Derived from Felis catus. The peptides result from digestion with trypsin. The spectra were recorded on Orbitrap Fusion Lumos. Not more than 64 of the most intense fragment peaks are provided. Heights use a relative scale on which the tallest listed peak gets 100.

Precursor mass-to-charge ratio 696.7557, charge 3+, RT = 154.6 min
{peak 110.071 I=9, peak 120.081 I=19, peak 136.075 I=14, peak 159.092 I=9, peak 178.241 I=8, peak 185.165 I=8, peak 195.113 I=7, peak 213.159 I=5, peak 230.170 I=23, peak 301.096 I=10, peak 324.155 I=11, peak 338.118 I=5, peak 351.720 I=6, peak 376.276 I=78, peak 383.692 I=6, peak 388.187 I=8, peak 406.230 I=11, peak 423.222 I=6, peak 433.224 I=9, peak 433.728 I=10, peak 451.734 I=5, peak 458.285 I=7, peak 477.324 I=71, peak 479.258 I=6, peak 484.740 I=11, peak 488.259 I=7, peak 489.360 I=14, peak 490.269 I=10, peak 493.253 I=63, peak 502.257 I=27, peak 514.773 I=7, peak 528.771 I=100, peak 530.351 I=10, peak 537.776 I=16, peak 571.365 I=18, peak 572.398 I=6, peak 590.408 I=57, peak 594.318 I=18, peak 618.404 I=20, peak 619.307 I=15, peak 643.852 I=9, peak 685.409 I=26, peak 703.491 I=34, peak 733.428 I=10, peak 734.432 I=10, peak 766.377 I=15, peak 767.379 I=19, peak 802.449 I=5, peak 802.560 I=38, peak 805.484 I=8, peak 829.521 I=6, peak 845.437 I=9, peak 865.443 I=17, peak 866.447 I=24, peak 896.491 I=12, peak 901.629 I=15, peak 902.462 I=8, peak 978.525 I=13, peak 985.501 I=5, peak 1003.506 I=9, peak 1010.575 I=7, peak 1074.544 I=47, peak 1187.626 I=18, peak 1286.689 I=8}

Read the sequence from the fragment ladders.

Precursor neutral mass is 2087.245 Da (m/z 696.7557, charge state 3+).

Reading the y ions from the C-terminus, with water plus a proton (19.018) as the start:
y1 376.276: +357.258 = K(+229.16)
y2 477.324: +101.048 = T
y3 590.408: +113.084 = L/I
y4 703.491: +113.083 = L/I
y5 802.560: +99.069 = V
y6 901.629: +99.069 = V
Gap between the last y ion and the whole peptide (MH+): 1186.62 = residues not identified by this step

From a start of one proton (1.007), the b ions read from the N-terminal end:
b2 458.285: +457.278 = a gap that may be D + L/I, or E + V, after taking off the terminal +229.16 (this step gives no order)
b3 571.365: +113.080 = L/I
b4 685.409: +114.044 = N
b5 845.437: +160.028 = C(+57.02)
b6 902.462: +57.025 = G
b7 1003.506: +101.044 = T
b8 1074.544: +71.038 = A
b9 1187.626: +113.082 = L/I
b10 1286.689: +99.063 = V

These singly charged ions give only part of the sequence: [gap 457.278]LNC(+57.02)GTALVVLLTK(+229.16). I and L are not distinguished.

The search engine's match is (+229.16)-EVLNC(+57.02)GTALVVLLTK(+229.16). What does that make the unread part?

457.278: (+229.16)-EV, 457.274 by calculation
Calculated mass 2087.243 Da; observed 2087.245 Da.

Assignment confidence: 99%
Labelled peaks: 376.276: y1+, 477.324: y2+, 590.408: y3+, 703.491: y4+, 802.560: y5+, 901.629: y6+, 458.285: b2+, 571.365: b3+, 685.409: b4+, 845.437: b5+, 902.462: b6+, 1003.506: b7+, 1074.544: b8+, 1187.626: b9+, 1286.689: b10+, 572.398: y3-H2O+, 985.501: b7-H2O+, 185.165: internal VL-CO, 213.159: internal VL, 230.170: tag ion
Probably mixed in: (+229.16)-GM(+15.99)GGAFVLVLYDELK(+229.16), 3+, precursor 696.06. Ions: 489.360: y2+, 618.404: y3+, 619.307: b5+, 733.428: y4+, 766.377: b6+, 865.443: b7+, 896.491: y5+, 978.525: b8+